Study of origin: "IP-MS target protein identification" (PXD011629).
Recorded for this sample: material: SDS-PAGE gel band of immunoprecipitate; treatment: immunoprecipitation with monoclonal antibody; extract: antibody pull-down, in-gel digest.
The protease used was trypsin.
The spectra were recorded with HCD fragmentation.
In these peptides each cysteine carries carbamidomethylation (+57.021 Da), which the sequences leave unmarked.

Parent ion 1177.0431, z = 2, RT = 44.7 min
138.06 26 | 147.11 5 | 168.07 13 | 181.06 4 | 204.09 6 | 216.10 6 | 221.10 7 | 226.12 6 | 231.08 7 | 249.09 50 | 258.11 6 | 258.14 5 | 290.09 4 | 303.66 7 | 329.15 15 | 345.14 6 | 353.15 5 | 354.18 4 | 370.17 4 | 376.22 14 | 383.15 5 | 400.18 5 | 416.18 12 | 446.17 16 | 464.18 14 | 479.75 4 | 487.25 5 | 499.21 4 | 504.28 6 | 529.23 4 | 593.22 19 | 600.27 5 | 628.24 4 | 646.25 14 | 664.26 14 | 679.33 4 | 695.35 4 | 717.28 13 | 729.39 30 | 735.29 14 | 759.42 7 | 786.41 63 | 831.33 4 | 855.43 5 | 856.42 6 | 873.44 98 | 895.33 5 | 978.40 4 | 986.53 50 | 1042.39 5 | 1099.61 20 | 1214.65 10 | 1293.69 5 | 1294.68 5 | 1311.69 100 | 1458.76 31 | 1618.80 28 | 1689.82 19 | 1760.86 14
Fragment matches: 147.11: y1 +K; 376.22: y3 +TQ; 504.28: y4 +Q; 729.39: y6 +PQ; 786.41: y7 +G; 873.44: y8 +S; 986.53: y9 +I; 1099.61: y10 +I; 1214.65: y11 +D; 1311.69: y12 +P; 1458.76: y13 +F; 1618.80: y14 +C; 1689.82: y15 +A; 1760.86: y16 +A; 249.09: b2 +M[+15.9949]T; 464.18: b4 +SQ; 593.22: b5 +E; 664.26: b6 +A; 735.29: b7 +A; 895.33: b8 +C; 1042.39: b9 +F; 258.14: y2-NH3; 487.25: y4-NH3; 855.43: y8-H2O; 856.42: y8-NH3; 1293.69: y12-H2O; 1294.68: y12-NH3; 231.08: b2-H2O; 400.18: b4-CH4SO; 446.17: b4-H2O; 529.23: b5-CH4SO; 600.27: b6-CH4SO; 646.25: b6-H2O; 717.28: b7-H2O; 831.33: b8-CH4SO; 978.40: b9-CH4SO; 221.10: a2; 216.10: internal SQ; 226.12: internal PQ; 258.11: internal QE; 329.15: internal QEA; 345.14: internal SQE; 354.18: internal PQQ; 370.17: internal SGPQ; 416.18: internal SQEA
Best candidate: M[+15.9949]TSQEAACFPDIISGPQQTQK
Match confidence: very strong
Mods: oxidation on M1 | Theoretical neutral mass: 2352.0726 Da | Cleavages seen: 16 of 20 | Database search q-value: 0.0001 | Source protein: Lysine-specific histone demethylase 1A (KDM1A, O60341) | Observed mass: 2352.072 Da | Stretches of unproven order: M1-T2, S3-Q4, P16-Q17, T19-Q20